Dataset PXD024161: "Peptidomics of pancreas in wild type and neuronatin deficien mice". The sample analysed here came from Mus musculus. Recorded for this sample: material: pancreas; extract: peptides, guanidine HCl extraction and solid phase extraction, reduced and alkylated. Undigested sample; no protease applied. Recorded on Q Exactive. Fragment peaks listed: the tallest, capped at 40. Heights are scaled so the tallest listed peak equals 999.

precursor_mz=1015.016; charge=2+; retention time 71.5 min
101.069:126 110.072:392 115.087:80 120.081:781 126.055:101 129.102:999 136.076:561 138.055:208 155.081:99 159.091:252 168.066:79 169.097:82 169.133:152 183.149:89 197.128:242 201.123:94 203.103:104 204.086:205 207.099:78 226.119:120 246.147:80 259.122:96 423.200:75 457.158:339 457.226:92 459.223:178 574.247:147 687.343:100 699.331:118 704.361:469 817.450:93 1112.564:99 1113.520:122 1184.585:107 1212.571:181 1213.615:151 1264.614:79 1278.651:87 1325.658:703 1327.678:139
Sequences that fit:
- MGYPHISVNNVLPVFDNL: 90%
Modifications: none | Precursor neutral mass: 2028.017 Da
Fragment ions: 246.147 y2+, 704.361 y6+, 817.450 y7+, 699.331 b6+, 1113.520 b10+, 1212.571 b11+, 1325.658 b12+, 687.343 y6-NH3+, 169.133 int. PV-CO, 197.128 int. PV, 201.123 int. IS, 459.223 int. PVFD, 110.072 Imm-H, 120.081 Imm-F, 136.076 Imm-Y